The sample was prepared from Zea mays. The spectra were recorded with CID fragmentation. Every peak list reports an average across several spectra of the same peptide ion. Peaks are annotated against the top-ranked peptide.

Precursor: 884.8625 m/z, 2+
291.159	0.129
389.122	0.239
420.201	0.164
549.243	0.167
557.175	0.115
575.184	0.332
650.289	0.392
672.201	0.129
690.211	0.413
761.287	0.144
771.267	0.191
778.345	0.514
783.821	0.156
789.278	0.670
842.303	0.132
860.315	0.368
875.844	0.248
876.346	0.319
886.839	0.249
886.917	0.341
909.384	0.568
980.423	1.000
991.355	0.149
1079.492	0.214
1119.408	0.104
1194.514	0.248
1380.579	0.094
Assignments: 291.159: y3; 420.201: y4; 549.243: y5; 650.289: y6; 778.345: y7; 909.384: y8; 980.423: y9; 1079.492: y10; 1194.514: y11; 1380.579: y13; 783.821: y15(2+); 389.122: b4; 575.184: b6; 690.211: b7; 789.278: b8; 860.315: b9; 991.355: b10; 1119.408: b11; 557.175: b6-18; 672.201: b7-18; 771.267: b8-18; 842.303: b9-18; 761.287: a8; 875.844: precursor-18(2+); 876.346: precursor-18(2+) M+1
Proposed peptide: SDADGEDVAMQTEESGK (confidence 0.99)
PTMs: none; Calculated mass: 1767.7105 Da; Bond coverage: 11 of 16